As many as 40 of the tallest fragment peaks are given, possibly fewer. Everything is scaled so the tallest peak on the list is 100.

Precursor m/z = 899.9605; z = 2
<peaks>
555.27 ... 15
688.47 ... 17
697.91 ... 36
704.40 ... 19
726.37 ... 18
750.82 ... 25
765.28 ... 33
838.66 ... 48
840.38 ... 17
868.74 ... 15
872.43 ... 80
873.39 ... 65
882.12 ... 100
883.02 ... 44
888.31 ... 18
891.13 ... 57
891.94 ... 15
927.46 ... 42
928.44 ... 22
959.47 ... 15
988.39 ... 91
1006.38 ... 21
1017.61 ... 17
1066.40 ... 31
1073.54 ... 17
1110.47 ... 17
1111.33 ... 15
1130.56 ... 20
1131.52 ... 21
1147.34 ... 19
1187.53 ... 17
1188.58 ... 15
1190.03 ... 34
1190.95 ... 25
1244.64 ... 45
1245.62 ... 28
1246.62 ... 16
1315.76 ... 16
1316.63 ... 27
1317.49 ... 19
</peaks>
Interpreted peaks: b6 (555.27), y6 (704.40), b9 (726.37), b11 (840.38), y8 (872.43), p-H2O(2+) (891.13), b12 (927.46), b12 iso1 (928.44), y9 (959.47), y11 (1073.54), y12 (1130.56), y13 (1187.53), y13 iso1 (1188.58), y14 (1244.64), y14 iso1 (1245.62), y15 (1315.76)
Top hit: DAILAAGGGGGSPAGDMLLR, high, 90%
Mods: none | Elemental formula: C75H127N23O26S | Calculated mass: 1797.9043 Da | Error: +1.2 ppm | Intensity explained: 37% | Cleavages seen: 8 of 19 | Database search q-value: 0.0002 | Protein: tripeptidyl-peptidase II (CHLRE_16g675350v5, A0A2K3CVF8) | Organism: Chlamydomonas reinhardtii | Measured neutral mass: 1797.906 Da

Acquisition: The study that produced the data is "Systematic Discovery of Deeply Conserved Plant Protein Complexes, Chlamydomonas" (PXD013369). Organism(s): Chlamydomonas reinhardtii. The sample: run type: fraction series; strain: UTEX 2337 (cell wall-less); material: whole cells; extract: nuclear extract (CelLytic PN kit); method: size exclusion fractionation (BioSep-SEC-s4000), Orbitrap Fusion; fraction: 14. Proteins were cut into peptides with trypsin. The fragment scans are low resolution (about ±0.5 m/z).